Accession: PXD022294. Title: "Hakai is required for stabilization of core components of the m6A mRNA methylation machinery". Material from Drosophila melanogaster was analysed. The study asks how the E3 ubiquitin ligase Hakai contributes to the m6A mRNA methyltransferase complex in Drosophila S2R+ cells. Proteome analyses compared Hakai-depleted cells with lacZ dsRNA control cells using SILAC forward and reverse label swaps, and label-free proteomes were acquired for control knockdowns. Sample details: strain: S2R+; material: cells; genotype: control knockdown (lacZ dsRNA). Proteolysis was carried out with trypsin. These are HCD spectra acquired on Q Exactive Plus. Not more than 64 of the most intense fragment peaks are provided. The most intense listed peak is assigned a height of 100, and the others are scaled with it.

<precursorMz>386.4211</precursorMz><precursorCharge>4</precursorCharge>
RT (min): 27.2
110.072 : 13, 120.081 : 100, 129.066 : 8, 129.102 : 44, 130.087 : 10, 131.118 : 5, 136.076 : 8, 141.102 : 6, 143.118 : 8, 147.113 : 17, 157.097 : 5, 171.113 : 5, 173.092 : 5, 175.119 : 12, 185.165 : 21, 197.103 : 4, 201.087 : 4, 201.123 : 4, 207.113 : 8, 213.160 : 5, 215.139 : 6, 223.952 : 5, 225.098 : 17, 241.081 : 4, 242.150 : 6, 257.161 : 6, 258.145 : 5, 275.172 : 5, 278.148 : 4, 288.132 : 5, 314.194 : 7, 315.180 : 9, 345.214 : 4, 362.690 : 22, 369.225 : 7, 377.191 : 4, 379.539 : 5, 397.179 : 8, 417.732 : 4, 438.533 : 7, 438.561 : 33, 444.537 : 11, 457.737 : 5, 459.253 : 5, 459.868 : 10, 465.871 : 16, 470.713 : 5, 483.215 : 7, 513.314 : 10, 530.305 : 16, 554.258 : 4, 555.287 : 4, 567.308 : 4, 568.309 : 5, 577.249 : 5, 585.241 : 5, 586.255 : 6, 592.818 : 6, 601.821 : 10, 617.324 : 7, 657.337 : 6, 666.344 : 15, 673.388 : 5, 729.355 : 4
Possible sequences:
#1 FSHSGSFSSHM[Oxidation]TSK [0.90]
Precursor error: -1.0 ppm | Bond coverage: 5 of 13 | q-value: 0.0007 | Organism: Drosophila melanogaster | Observed mass: 1541.655 Da | Order not shown by the fragments: S2-H3, S4-S6, S8-S13
Fragment assignments: {"120.081": "Imm-F", "129.102": "y1-H2O", "147.113": "y1", "465.871": "y13(3+)", "110.072": "Imm-H", "130.087": "y1-NH3", "207.113": "a2", "397.179": "y7(2+)", "586.255": "y11(2+)", "585.241": "b6-H2O", "470.713": "y8(2+)", "577.249": "y11-H2O(2+)", "555.287": "y5-CH4SO", "554.258": "y11-CH4SO(2+)", "729.355": "y7-CH4SO"}